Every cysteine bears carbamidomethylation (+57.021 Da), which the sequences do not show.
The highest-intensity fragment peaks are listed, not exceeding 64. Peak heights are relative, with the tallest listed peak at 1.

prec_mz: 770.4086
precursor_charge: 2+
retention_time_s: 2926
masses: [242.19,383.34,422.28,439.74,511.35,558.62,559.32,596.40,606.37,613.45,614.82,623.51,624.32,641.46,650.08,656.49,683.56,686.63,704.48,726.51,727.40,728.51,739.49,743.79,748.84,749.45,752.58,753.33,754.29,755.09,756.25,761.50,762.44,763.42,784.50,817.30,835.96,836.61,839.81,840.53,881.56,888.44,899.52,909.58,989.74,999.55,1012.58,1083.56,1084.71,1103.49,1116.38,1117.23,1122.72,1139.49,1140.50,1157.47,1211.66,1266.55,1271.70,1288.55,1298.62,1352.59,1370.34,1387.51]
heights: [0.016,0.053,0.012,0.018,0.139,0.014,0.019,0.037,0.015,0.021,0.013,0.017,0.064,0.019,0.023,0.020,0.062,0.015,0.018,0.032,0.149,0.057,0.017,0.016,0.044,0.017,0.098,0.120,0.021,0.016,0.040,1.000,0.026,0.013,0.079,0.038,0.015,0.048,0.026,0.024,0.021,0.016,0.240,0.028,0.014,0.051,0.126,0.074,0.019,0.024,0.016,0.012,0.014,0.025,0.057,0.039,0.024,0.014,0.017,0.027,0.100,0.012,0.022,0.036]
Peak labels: 383.34 -> y3+, 511.35 -> b5-NH3+, 596.40 -> y5+, 613.45 -> a6+, 624.32 -> b6-NH3+, 650.08 -> y12++, 683.56 -> y6+, 756.25 -> b7+, 761.50 -> p-H2O++, 784.50 -> y7+, 840.53 -> b8-NH3+, 881.56 -> y8-H2O+, 899.52 -> y8+, 1012.58 -> y9+, 1083.56 -> y10+, 1084.71 -> y10+ 13C, 1139.49 -> b11-H2O+, 1140.50 -> b11-NH3+, 1157.47 -> b11+, 1211.66 -> y11+, 1288.55 -> b12+, 1298.62 -> y12+
Likeliest peptide: QLSQALDTSNVMVK(+6.02)
Confidence: very high
Error: -2.8 ppm; Intensity explained: 65%; Bonds covered: 10 of 13; Stretches of unproven order: Q1-L2, N10-V11, V13-K14

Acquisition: Organism(s): Mus musculus. Experimental condition: strain: TtT/GF; material: cultured cells; silac mix: vehicle (light) and TGFβ (heavy); fraction: fraction 8. The sample was digested using trypsin. Run on LTQ Orbitrap. MS2 resolution: low (0.5 m/z tolerance).